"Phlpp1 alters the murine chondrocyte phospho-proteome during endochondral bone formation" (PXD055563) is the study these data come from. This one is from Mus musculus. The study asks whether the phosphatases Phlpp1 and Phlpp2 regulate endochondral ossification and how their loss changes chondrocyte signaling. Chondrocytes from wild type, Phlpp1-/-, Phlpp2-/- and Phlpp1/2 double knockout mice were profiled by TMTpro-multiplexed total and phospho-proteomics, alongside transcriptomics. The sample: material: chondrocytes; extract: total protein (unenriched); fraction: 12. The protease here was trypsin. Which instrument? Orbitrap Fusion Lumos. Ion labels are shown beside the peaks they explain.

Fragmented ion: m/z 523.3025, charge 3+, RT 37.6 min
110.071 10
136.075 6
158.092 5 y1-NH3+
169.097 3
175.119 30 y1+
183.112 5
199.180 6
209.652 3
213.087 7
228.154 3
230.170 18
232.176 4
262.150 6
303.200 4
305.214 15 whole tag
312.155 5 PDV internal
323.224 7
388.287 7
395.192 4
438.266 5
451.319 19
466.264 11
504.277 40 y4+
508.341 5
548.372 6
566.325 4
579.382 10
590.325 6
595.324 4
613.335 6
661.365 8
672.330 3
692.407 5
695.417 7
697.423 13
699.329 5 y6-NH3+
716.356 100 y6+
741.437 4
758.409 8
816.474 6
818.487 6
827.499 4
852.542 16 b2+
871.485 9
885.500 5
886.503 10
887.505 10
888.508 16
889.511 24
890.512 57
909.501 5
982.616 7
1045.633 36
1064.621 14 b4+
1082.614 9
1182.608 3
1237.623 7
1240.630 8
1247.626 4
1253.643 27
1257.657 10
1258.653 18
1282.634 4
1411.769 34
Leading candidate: (+304.21)-K(+304.21)DPDVTER
Estimated probability: 0.85
Mods: a TMTpro tag on the N-terminus and a TMTpro tag on K1; Chemical formula: C55[13C]14H116N14[15N]4O22; Mass error: -0.4 ppm; Intensity explained: 30%; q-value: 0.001; Source protein: Supervillin (Svil, Q8K4L3); Protein's organism: Mus musculus; Precursor neutral mass: 1566.886 Da